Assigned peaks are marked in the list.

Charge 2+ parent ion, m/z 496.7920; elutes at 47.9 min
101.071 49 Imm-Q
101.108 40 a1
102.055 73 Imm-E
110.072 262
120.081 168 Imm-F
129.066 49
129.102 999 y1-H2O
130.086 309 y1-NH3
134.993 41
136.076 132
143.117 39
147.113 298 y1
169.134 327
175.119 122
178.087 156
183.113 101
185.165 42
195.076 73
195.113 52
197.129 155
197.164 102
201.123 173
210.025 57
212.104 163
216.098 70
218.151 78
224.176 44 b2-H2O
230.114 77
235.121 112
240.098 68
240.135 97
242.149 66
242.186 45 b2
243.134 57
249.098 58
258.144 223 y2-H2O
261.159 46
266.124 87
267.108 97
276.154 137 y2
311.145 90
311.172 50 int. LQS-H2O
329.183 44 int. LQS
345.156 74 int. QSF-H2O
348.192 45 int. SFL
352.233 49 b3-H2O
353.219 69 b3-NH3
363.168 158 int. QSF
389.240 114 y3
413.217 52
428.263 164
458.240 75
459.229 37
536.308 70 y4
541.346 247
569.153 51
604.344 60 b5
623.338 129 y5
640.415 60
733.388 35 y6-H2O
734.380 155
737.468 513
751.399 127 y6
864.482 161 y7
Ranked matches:
  KLQSFLEK 0.99
Molecular formula: C46H77N11O13 | Calculated mass: 991.5702 Da | Matched intensity: 45% | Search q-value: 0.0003 | Precursor neutral mass: 991.569 Da | Order taken from the database: none

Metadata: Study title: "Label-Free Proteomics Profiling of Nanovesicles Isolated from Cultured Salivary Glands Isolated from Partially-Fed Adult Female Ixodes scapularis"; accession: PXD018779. The specimen is from Ixodes scapularis. The sample: material: salivary gland extracellular vesicles; time: partially fed adult female, 24 hours ex vivo culture; medium: L15C300 vesicle-free medium; extract: sucrose gradient vesicle fraction. Digestion enzyme: trypsin. Measurements were performed with Q Exactive HF as the instrument.